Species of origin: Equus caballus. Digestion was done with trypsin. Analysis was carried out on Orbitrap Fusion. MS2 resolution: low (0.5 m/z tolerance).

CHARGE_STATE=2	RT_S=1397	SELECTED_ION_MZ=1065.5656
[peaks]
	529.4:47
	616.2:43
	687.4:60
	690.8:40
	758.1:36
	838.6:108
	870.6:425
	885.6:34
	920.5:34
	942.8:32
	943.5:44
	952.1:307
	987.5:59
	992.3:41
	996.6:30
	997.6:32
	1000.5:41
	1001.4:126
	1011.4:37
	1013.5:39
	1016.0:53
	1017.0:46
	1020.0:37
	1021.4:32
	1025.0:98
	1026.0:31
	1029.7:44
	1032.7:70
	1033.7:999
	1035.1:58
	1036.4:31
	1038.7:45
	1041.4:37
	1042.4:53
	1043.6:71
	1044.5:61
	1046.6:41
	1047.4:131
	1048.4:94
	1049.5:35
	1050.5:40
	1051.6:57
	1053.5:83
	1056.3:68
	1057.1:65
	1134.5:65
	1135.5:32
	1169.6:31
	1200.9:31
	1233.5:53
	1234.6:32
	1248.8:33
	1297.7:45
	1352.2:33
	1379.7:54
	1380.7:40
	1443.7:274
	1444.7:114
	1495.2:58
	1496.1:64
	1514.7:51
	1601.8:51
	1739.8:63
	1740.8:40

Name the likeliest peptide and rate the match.
  VKYPQAPIVM[+15.9949]GNTSVGPEVK, 0.99

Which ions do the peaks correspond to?
529.4 y5 | 616.2 b5 | 687.4 b6 | 870.6 y17^2 | 952.1 y18^2 | 987.5 y10 | 996.6 b9 | 1016.0 y19^2 | 1134.5 y11 | 1135.5 y11 iso1 | 1233.5 y12 | 1234.6 y12 iso1 | 1443.7 y14 | 1444.7 y14 iso1 | 1514.7 y15 | 1601.8 b15 | 1739.8 y17 | 1740.8 y17 iso1

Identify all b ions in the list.
b5, b6, b9 and b15.

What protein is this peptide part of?
Aldehyde oxidase 1 (F7DBR0), residues 270 to 289; number of other genes with the same peptide: 5.

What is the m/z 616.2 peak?
The peak at m/z 616.2 is assigned to b5, which represents the first 5 residues (VKYPQ), charge 1+.

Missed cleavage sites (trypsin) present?
Total missed: 1 (after K2).